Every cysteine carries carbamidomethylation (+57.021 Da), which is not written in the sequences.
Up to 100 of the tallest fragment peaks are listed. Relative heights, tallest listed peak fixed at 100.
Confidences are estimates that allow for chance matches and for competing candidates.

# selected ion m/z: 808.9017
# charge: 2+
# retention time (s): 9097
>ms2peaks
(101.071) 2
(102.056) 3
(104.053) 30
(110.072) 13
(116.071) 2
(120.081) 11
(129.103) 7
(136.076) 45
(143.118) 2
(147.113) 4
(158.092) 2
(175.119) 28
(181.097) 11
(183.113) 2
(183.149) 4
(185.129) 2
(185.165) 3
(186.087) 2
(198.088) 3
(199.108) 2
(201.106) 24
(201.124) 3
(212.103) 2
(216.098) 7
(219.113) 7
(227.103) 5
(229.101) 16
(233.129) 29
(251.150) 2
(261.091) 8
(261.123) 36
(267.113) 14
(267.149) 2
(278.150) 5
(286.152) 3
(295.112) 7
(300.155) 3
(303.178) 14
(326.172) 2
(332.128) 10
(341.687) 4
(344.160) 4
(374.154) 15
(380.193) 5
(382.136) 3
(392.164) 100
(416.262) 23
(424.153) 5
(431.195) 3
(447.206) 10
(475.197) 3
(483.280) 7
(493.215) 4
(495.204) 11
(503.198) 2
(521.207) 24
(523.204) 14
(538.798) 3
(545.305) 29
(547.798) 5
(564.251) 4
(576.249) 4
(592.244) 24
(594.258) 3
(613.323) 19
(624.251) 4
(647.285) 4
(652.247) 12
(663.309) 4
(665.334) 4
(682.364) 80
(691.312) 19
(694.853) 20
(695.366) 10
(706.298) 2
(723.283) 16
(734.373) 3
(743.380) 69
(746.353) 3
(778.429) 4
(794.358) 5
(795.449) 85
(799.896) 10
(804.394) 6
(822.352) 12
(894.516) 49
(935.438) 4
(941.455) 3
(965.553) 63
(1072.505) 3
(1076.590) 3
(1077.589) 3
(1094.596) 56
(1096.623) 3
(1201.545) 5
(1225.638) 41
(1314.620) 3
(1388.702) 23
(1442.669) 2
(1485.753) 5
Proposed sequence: MPYMEAVIHEIQR
Reliability: 0.99
Mods: none | Theoretical neutral mass: 1615.7851 Da | Error: +2.3 ppm | Backbone bonds with an ion: 12 of 12
Peak assignments: 175.119 [y1+], 303.178 [y2+], 416.262 [y3+], 545.305 [y4+], 682.364 [y5+], 795.449 [y6+], 894.516 [y7+], 965.553 [y8+], 483.280 [y8++], 1094.596 [y9+], 547.798 [y9++], 1225.638 [y10+], 613.323 [y10++], 1388.702 [y11+], 694.853 [y11++], 1485.753 [y12+], 743.380 [y12++], 229.101 [b2+], 392.164 [b3+], 523.204 [b4+], 652.247 [b5+], 723.283 [b6+], 822.352 [b7+], 935.438 [b8+], 1072.505 [b9+], 1201.545 [b10+], 1314.620 [b11+], 1442.669 [b12+], 158.092 [y1-NH3+], 286.152 [y2-NH3+], 665.334 [y5-NH3+], 778.429 [y6-NH3+], 1076.590 [y9-H2O+], 538.798 [y9-H2O++], 734.373 [y12-H2O++], 374.154 [b3-H2O+], 201.106 [a2+], 624.251 [a5+], 794.358 [a7+], 799.896 [parent-H2O++], 233.129 [int(PY-CO)], 251.150 [int(IH)], 261.091 [int(ME)], 261.123 [int(PY)], 295.112 [int(YM)], 300.155 [int(EAV)], 332.128 [int(MEA)], 380.193 [int(IHE)], 424.153 [int(YME)], 431.195 [int(MEAV)], 521.207 [int(PYME)], 592.244 [int(PYMEA)], 691.312 [int(PYMEAV)], 101.071 [imm(Q)], 102.056 [imm(E)], 104.053 [imm(M)], 110.072 [imm(H)], 136.076 [imm(Y)], 1077.589 [y9-H2O+ 13C]

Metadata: Material from Homo sapiens was analysed. Experimental condition: method: Q Exactive, LC-MS/MS. The protease here was trypsin. Fragmentation was carried out by HCD.